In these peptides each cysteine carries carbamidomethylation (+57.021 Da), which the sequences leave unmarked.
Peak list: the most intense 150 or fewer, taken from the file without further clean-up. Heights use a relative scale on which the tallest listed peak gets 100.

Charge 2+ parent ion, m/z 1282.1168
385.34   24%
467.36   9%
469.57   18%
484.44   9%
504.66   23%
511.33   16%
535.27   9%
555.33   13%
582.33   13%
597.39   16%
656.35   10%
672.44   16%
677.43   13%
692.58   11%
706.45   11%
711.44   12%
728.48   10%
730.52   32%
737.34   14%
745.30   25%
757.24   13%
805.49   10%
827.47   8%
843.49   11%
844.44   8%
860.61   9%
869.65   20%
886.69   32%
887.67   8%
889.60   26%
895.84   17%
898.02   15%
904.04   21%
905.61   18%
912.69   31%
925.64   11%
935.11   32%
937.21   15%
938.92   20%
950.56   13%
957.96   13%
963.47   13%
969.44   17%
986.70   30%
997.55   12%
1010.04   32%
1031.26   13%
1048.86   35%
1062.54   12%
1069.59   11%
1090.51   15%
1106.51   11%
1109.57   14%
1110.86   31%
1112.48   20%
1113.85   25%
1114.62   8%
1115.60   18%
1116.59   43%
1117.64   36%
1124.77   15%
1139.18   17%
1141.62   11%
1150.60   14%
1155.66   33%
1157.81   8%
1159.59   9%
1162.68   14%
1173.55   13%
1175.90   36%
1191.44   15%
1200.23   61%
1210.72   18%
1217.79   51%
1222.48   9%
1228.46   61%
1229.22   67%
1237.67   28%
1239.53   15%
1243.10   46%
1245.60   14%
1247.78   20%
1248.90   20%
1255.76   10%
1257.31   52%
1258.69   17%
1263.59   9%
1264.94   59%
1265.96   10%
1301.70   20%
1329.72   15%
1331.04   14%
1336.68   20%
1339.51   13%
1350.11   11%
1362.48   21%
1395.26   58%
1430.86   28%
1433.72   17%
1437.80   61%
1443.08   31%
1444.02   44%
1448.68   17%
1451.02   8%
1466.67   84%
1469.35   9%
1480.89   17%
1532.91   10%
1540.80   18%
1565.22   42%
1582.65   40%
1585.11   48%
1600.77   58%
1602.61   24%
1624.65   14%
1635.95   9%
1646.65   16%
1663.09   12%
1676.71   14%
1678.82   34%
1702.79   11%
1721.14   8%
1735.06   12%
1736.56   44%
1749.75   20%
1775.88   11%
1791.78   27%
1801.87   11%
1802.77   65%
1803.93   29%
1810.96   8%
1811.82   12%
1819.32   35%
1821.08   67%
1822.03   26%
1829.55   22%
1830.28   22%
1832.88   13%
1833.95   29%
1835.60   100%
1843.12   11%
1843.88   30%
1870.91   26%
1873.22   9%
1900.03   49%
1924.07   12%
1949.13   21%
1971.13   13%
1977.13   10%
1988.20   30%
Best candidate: EPFELEAFYTNLHEVPYPDPR
Match probability: 90%
Runners-up: none close
PTMs: none
Formula: C120H167N27O36
Calculated mass: 2562.2067 Da
Mass error: +4.8 ppm
Bonds covered: 9 of 20
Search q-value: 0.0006
Protein match: Heat shock 70 kDa protein 4L (Hspa4l, F7F2F3)
Protein positions: 617-637
Stretches of unproven order: P2-E4, L5-E6, A7-F8, N11-L12, H13-E14, V15-Y17, P18-R21
Matched peaks: y4 at 484.44, b6 at 745.30, y7 at 843.49, b8 at 963.47, y17^2+ at 1031.26, y9 at 1109.57, y20^2+ at 1217.79, y11 at 1336.68, y12 at 1437.80, y13 at 1600.77, b14-18 at 1702.79, b14 at 1721.14, b15-18 or y15-17 at 1801.87

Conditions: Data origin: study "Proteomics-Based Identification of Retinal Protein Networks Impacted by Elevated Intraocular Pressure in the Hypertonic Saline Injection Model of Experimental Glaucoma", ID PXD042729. Sample organism: Rattus norvegicus. Sample details: strain: Brown Norway; material: retina. Cleaved with trypsin. Instrument: LTQ Orbitrap Velos. Fragment masses are of low resolution, good to about 0.5 m/z.